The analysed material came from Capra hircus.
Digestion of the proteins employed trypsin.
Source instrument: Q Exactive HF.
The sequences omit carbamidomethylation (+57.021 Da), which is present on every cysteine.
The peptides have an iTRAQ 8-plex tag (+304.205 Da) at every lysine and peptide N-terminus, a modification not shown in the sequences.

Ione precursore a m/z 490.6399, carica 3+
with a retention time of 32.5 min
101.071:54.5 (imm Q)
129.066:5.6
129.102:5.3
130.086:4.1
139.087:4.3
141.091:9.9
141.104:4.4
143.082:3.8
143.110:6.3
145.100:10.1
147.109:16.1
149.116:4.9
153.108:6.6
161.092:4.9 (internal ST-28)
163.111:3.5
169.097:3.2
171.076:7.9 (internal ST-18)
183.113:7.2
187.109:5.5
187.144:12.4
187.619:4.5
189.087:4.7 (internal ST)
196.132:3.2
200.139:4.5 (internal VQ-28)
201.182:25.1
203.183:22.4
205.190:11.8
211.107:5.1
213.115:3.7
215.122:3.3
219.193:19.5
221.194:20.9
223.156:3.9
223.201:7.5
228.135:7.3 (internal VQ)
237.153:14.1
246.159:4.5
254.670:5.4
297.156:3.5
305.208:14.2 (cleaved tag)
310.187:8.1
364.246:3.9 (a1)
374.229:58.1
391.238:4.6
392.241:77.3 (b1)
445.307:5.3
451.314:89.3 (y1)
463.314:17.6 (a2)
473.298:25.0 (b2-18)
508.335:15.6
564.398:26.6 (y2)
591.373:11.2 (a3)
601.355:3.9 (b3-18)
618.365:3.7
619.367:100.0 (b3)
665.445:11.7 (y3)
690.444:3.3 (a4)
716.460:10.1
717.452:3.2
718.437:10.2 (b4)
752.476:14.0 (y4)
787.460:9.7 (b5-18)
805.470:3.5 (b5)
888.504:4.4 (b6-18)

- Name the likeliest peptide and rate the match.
  SVQVSTLK
Probability correct: 99%

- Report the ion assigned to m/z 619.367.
  m/z: 619.367 | Ion: b3 | Description: the first 3 residues (SVQ), charge 1+

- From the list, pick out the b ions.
  b1, b3, b4 and b5.

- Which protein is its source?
  Actin-related protein 2/3 complex subunit (A0A8C2Y2V7), residues 269 to 276; the same sequence is also encoded elsewhere (other genes: 6).

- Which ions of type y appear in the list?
  y1, y2, y3 and y4.